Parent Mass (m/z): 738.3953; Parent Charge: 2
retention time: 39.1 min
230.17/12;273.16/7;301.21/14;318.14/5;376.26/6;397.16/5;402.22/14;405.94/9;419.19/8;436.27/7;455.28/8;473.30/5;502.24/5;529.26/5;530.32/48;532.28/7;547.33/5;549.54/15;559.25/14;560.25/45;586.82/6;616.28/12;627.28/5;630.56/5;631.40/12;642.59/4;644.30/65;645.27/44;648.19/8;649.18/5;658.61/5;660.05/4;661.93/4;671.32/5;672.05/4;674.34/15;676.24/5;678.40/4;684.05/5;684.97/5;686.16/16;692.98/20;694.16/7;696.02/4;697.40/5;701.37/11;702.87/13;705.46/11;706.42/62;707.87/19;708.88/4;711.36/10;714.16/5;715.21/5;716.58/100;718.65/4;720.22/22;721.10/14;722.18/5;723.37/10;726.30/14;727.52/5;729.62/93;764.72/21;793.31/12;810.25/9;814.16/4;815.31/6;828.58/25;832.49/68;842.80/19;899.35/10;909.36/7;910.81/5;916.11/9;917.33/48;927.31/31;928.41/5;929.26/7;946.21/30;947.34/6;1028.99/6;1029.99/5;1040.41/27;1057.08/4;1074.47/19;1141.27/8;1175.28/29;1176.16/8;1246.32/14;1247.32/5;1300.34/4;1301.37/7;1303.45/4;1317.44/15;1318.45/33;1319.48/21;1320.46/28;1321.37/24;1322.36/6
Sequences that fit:
1) [TMT6plex]-ATQNPSVLTC[Carbamidomethyl]R (prob. 99%)
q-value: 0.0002 | Order taken from the database: P5-S6, T9-R11
Peaks accounted for:
mz,ion
273.16,a1
301.21,b1
318.14,y2-NH3
402.22,b2
419.19,y3-NH3
436.27,y3
502.24,a3
530.32,b3
532.28,y4-NH3
616.28,a4
627.28,b4-NH3
644.30,b4
648.19,y5
723.37,b5-H2O
729.62,parent-H2O++
810.25,b6-H2O
815.31,y7-NH3
828.58,b6
832.49,y7
909.36,b7-H2O
927.31,b7
946.21,y8
947.34,y8 isotope
1040.41,b8
1074.47,y9
1175.28,y10
1176.16,y10 isotope

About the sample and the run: In terms of species, the sample is from Homo sapiens. Cleaved with trypsin. These are CID spectra acquired on Orbitrap Fusion. Fragment masses are of low resolution, good to about 0.5 m/z.